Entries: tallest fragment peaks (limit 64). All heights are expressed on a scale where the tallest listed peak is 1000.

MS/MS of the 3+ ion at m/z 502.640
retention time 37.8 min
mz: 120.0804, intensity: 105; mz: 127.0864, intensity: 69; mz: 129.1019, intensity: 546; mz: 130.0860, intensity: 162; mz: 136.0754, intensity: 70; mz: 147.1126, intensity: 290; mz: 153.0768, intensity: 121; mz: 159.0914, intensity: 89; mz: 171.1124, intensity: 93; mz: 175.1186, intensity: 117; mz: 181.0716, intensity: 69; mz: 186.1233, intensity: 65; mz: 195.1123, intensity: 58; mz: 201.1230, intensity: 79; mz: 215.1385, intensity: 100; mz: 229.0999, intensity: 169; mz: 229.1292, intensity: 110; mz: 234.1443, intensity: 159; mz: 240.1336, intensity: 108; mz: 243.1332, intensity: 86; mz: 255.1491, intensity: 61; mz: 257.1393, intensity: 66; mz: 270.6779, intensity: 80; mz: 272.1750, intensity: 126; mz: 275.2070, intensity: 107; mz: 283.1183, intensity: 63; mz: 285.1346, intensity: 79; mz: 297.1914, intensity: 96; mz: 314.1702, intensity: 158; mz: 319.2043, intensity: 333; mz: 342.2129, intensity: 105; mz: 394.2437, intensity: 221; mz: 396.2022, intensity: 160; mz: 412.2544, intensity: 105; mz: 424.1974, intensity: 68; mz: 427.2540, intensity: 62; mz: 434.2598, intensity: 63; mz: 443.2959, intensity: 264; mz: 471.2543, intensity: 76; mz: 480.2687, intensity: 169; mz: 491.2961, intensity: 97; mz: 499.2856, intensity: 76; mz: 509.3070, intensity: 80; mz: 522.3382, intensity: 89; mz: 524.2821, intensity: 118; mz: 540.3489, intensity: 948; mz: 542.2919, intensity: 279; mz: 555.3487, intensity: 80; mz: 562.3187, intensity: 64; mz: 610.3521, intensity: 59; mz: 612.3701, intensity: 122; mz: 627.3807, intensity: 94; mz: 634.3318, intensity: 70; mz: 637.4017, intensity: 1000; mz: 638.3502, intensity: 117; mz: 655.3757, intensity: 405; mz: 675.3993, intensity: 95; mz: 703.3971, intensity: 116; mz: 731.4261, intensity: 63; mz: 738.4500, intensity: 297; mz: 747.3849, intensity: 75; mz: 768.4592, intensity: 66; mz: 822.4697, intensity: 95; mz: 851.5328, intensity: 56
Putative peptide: [+43.0058]-GKLEAIITPPPAKK - very high
Formula: C69H120N18O19
Calculated mass: 1504.8977 Da
Explained intensity: 65%
Order taken from the database: G1-K2, P11-A12
Interpreted peaks:
129.1019	y1-H2O
130.0860	y1-NH3
147.1126	y1
195.1123	PP internal
215.1385	IT internal
229.1292	b2
243.1332	LE internal
270.6779	y5++
275.2070	y2
297.1914	PAK internal
314.1702	LEA internal
319.2043	y6++
342.2129	b3
394.2437	PPAK internal
427.2540	LEAI internal
443.2959	y4
471.2543	b4
491.2961	PPPAK internal
524.2821	b5-H2O
540.3489	y5
542.2919	b5
627.3807	a6
637.4017	y6
638.3502	b6-NH3
655.3757	b6
738.4500	y7
768.4592	b7
851.5328	y8

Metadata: Derived from Homo sapiens. Recorded for this sample: clinical group: histologically normal; time: fetal; material: testis; extract: basic reversed-phase peptide fractionation; method: basic reversed-phase fractionation, LTQ Orbitrap Elite; fraction: 12. The proteins were cleaved with trypsin. Fragmented using HCD.